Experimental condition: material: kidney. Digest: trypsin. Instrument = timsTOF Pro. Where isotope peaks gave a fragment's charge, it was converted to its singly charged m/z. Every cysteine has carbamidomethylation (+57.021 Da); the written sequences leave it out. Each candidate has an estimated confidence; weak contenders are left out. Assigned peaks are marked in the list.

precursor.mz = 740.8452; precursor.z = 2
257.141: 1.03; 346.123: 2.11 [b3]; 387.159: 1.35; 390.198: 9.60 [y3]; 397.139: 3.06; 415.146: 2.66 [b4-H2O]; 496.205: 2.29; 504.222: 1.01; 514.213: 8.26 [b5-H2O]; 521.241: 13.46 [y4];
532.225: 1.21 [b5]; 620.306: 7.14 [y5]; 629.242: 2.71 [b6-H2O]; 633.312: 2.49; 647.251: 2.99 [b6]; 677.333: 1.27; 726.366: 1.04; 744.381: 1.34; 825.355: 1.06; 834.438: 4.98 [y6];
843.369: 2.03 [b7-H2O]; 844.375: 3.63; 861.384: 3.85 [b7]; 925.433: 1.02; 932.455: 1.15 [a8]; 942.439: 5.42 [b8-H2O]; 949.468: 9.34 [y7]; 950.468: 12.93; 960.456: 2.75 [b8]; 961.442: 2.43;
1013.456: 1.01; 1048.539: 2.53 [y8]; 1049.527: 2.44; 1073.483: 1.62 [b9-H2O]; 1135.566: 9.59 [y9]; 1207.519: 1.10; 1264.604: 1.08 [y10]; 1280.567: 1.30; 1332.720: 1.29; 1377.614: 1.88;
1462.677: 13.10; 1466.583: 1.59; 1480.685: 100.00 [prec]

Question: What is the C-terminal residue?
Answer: The residue is lysine (K).

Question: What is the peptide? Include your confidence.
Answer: ESESVDK(hib)VMDQK - high, 90%

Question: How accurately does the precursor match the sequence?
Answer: theoretical_mz=740.8454; error=-0.3 ppm.

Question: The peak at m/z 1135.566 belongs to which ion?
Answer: For m/z 1135.566, the assignment is y9: the last 9 residues (SVDKVMDQK), charge 1+.